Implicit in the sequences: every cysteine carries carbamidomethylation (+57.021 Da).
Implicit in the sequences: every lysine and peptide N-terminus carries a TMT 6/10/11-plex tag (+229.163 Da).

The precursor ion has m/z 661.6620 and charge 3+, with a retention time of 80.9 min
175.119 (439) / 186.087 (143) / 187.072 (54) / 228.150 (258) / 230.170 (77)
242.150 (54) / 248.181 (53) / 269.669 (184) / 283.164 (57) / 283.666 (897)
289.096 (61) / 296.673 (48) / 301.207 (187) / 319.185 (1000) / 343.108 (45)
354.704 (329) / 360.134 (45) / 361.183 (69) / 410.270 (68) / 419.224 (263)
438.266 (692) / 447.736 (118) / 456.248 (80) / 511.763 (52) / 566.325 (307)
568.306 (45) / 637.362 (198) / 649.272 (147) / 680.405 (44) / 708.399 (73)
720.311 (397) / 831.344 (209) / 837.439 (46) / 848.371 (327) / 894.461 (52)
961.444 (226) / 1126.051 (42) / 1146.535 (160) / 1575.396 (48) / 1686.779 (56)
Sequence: AHQAAEGQLQACQADR
Conf.: almost certain
Modifications: only the fixed ones
Elemental formula: C77[13C]4H132N27[15N]O28S
Calculated monoisotopic mass: 1981.9591 Da
Precursor error: +2.5 ppm
Matched intensity: 89%
Cleavages seen: 13 of 15
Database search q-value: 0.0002
Observed mass: 1981.964 Da
Peaks accounted for: y1 (175.119), y3 (361.183), y5 (649.272), y6 (720.311), y7 (848.371), y8 (961.444), y10 (1146.535), b1 (301.207), b2 (438.266), b3 (566.325), b3++ (283.666), b4 (637.362), b4++ (319.185), b5 (708.399), b5++ (354.704), b6 (837.439), b6++ (419.224), b7 (894.461), b7++ (447.736), b8++ (511.763), b9++ (568.306), y7-NH3 (831.344), a2 (410.270), a5 (680.405), int. GQ (186.087), int. EG (187.072), int. QL (242.150), int. CQ (289.096), int. QAC (360.134), intact tag (230.170)

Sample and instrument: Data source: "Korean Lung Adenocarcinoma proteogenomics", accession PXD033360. The sample was taken from Homo sapiens. Sample conditions: material: lung tissue; clinical group: never-smoker lung adenocarcinoma without EGFR or ALK alteration; extract: tryptic peptides, high-pH reversed-phase fraction, global proteome; fraction: 13. Proteins were subjected to digestion with trypsin. The peptide ions were fragmented by HCD; the mass spectrometer was Q Exactive.